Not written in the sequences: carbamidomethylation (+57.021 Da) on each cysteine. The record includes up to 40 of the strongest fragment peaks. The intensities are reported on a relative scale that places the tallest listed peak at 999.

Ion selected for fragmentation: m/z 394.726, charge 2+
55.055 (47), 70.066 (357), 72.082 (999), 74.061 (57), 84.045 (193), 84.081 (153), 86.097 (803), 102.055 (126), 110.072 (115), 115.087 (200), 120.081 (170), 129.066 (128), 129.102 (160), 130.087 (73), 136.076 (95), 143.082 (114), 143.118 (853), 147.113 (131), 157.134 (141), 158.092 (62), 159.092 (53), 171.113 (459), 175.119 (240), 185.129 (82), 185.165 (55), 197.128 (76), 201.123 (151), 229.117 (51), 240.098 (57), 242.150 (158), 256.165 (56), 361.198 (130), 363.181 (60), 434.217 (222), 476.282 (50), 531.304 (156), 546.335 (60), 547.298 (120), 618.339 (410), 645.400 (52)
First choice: AVALAMGR (high, 99%)
Modifications: none; Explained intensity: 61%; Backbone bonds with an ion: 5 of 7; From protein: Molybdopterin-binding domain protein (MXAN_3437, Q1D6T9); Taxon: Myxococcus xanthus; Observed mass: 787.437 Da; Order not fixed by the main ion series: A1-V2, M6-G7
Ions assigned: 175.119 -> y1; 363.181 -> y3; 434.217 -> y4; 547.298 -> y5; 618.339 -> y6; 171.113 -> b2; 242.150 -> b3; 158.092 -> y1-NH3; 143.118 -> a2; 157.134 -> int AL-CO; 185.129 -> int AL; 256.165 -> int ALA; 72.082 -> Imm-V; 86.097 -> Imm-L/I

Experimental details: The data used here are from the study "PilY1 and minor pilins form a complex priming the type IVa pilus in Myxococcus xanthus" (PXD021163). Sample from Myxococcus xanthus DK 1622. Sample conditions: strain: DK1622 derivative. The protease here was trypsin. Spectrometer: Q Exactive.